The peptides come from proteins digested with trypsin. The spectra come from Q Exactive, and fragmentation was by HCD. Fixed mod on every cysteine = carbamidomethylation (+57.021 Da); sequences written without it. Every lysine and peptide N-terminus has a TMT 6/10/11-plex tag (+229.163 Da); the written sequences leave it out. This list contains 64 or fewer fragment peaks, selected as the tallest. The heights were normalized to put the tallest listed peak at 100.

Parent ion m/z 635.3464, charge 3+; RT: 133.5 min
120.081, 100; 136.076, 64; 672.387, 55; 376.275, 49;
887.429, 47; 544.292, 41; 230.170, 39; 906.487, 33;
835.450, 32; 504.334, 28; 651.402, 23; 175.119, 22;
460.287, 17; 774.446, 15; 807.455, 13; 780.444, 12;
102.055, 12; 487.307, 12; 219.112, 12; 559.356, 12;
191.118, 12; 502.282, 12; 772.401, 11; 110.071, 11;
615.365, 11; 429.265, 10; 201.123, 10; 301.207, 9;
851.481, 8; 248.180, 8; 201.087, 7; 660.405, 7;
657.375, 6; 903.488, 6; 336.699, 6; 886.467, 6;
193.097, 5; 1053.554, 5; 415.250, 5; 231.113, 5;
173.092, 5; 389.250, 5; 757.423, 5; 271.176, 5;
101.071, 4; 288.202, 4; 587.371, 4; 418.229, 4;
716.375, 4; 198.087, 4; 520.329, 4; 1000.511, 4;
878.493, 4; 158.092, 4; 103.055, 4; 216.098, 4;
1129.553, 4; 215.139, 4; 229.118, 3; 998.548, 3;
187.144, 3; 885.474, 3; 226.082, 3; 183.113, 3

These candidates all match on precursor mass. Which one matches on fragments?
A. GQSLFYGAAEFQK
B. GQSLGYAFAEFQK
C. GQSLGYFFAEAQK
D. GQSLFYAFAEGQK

Answer: B
Counting the matched b and y ions gives 9 for A, 13 for B, 7 for C and 5 for D.

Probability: 99%
Identified fragments:
120.081 → F immonium
136.076 → Y immonium
672.387 → b5
376.275 → y1
230.170 → cleaved tag
906.487 → b7
835.450 → b6
504.334 → y2
651.402 → y3
807.455 → a6
780.444 → y4
102.055 → E immonium
487.307 → y2-NH3
219.112 → int. AF
191.118 → int. AF-CO
502.282 → b3
615.365 → b4
201.123 → int. SL
851.481 → y5
201.087 → int. AE
1053.554 → b8
415.250 → b2
173.092 → int. AE-CO
101.071 → Q immonium
587.371 → a4
198.087 → int. QS-H2O
878.493 → a7
216.098 → int. QS
998.548 → y6
183.113 → int. SL-H2O
Probable second peptide in the scan: AQDLDDLENTVATLR (3+), giving y1 175.119, y2 288.202, y3 389.250, b2 429.265, y4 460.287, b3 544.292, y5 559.356, b4 657.375, y6 660.405, b5 772.401, y7 774.446, b6 887.429, y8 903.488, b7 1000.511, b8 1129.553